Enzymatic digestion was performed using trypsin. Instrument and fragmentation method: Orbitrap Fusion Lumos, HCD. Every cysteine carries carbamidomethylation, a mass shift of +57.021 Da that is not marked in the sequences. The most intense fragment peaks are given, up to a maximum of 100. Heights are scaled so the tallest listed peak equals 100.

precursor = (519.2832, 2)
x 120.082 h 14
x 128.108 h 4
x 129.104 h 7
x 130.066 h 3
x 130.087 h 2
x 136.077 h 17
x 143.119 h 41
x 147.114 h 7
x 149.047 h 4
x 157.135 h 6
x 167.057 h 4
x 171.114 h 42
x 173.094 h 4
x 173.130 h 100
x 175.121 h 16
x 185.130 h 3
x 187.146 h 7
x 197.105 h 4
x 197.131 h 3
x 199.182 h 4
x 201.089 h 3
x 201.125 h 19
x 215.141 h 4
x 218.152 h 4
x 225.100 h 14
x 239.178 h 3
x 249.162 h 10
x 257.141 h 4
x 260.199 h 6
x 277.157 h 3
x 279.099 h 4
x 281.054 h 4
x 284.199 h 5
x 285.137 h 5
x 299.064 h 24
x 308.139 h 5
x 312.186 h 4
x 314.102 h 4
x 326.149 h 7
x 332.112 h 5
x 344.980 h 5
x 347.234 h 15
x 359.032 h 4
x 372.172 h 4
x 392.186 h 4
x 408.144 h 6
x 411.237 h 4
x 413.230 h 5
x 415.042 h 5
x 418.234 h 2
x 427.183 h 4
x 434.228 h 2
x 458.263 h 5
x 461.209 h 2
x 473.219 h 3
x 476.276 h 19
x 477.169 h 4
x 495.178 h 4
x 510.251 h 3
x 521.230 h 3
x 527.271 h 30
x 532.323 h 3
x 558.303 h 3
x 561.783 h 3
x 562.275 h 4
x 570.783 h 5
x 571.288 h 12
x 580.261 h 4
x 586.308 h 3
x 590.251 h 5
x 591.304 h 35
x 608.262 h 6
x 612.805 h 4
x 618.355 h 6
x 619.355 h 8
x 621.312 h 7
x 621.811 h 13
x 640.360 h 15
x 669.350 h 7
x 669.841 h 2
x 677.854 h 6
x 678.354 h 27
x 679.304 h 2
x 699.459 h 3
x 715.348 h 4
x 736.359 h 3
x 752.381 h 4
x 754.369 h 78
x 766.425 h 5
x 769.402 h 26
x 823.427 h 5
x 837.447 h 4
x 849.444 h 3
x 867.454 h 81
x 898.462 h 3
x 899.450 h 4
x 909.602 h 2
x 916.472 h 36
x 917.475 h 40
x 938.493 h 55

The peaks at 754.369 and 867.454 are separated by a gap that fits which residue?
Observed difference: 113.085. Matching residue: leucine or isoleucine (L/I). Residue mass: 113.084.

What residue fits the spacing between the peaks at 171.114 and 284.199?
A difference of 113.085 is observed; it matches leucine or isoleucine (L/I), residue mass 113.084.

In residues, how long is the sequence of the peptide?
Residues: 9.

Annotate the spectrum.
  867.454 y7
  754.369 y6
  938.493 y8
  171.114 b2
  143.119 a2
  591.304 y5
  476.276 y4
  136.077 Imm-Y
  347.234 y3
  147.114 y1
  129.104 y1-H2O
  260.199 y2
  408.144 internal YDE
  332.112 internal DES
  458.263 y4-H2O
  284.199 b3
  495.178 internal YDES
  392.186 internal LYD
  314.102 internal DES-H2O
  849.444 y7-H2O
  736.359 y6-H2O
  521.230 internal LYDE
  434.228 y7++
  130.087 y1-NH3

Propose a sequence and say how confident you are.
VALYDESLK [0.99]
Probably mixed in: SLLTSHFEINTHR (3+, m/z 518.94): y1 175.121, b2 201.125, y3 413.230, y4 527.271, y5 640.360, y6 769.402, y7 916.472